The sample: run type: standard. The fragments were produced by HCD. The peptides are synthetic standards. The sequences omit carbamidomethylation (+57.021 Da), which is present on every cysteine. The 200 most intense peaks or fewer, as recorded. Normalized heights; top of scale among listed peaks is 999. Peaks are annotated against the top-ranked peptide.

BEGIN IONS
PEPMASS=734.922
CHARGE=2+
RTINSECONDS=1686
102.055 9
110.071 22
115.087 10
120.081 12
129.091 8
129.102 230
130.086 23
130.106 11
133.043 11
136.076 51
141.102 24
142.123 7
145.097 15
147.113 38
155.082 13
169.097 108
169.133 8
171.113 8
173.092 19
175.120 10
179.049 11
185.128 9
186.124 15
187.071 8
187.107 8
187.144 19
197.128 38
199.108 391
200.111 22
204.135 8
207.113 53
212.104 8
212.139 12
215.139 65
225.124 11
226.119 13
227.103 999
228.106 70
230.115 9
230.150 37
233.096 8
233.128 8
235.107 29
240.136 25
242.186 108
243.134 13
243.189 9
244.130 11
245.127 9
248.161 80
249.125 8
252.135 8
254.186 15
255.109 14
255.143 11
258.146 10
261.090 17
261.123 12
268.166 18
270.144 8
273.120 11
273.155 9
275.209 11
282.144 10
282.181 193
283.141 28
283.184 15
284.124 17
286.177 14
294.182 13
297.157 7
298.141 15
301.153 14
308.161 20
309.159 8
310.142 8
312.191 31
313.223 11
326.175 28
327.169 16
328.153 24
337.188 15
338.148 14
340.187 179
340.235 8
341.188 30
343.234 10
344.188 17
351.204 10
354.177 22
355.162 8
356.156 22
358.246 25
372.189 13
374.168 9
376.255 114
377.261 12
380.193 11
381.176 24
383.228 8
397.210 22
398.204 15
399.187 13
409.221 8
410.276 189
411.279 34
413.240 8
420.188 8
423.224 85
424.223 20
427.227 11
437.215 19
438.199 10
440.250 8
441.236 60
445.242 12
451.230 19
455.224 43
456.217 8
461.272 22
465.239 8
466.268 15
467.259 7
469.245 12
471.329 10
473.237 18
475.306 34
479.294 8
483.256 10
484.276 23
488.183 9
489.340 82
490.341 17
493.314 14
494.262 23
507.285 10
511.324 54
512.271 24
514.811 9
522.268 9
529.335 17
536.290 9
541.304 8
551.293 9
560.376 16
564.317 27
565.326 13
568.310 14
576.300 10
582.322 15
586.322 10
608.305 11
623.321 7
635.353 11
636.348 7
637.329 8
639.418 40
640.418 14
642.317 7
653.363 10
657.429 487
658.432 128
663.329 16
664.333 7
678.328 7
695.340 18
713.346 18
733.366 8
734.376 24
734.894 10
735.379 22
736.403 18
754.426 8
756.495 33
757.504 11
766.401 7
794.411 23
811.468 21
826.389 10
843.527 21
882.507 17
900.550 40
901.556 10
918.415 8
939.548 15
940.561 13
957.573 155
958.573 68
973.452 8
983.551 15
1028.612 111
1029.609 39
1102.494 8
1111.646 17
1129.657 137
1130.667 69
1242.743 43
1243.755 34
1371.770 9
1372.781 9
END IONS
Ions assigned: imm. E 102.055; y1-H2O 129.102; y1-NH3 130.086; y1-H2O 13C 130.106; internal PA-CO 141.102; internal TA-CO 145.097; y1 147.113; internal TA-H2O 155.082; internal PA 169.097; internal VP-CO 169.133; internal TA 173.092; internal AL 185.128; internal SV 187.107; internal IT-CO 187.144; internal VP 197.128; a2 199.108; a2 13C 200.111; internal TAG-H2O 212.104; internal IT 215.139; internal EI-H2O 225.124; internal GSV-H2O 226.119; b2 227.103; b2 13C 228.106; internal TAG 230.115; y2-H2O 230.150; internal LK 242.186; internal EI 243.134; internal LK 13C 243.189; internal GSV 244.130; y2 248.161; internal VPA 268.166; internal AGGS 273.120; internal PAL 282.181; internal PAL 13C 283.184; internal ITA 286.177; internal GGSV 301.153; a3 312.191; internal ALK 313.223; b3 340.187; b3 13C 341.188; internal LKT 343.234; y3-H2O 358.246; y3 376.255; y3 13C 377.261; internal PALK 410.276; internal PALK 13C 411.279; a4 413.240; b4-H2O 423.224; b4-H2O 13C 424.223; b4 441.236; y4-H2O 471.329; y10++ 479.294; a5 484.276; y4 489.340; y4 13C 490.341; b5-H2O 494.262; internal PALKT 511.324; b5 512.271; y11++ 514.811; y5 560.376; b7-H2O 608.305; y6-H2O 639.418; y6-H2O 13C 640.418; y6 657.429; y6 13C 658.432; b8-H2O 695.340; b8 713.346; y7 756.495; y7 13C 757.504; b9-H2O 794.411; y8 843.527; y9 900.550; y9 13C 901.556; y10 957.573; y10 13C 958.573; y11 1028.612; y11 13C 1029.609; y12-H2O 1111.646; y12 1129.657; y12 13C 1130.667; y13 1242.743; y13 13C 1243.755
First choice: PEITAGGSVPALKTK
Assignment confidence: confident, 99%
Modifications: none
Formula: C65H113N17O21
Calculated monoisotopic mass: 1467.8297 Da
Bond coverage: 13 of 14
Observed mass: 1467.829 Da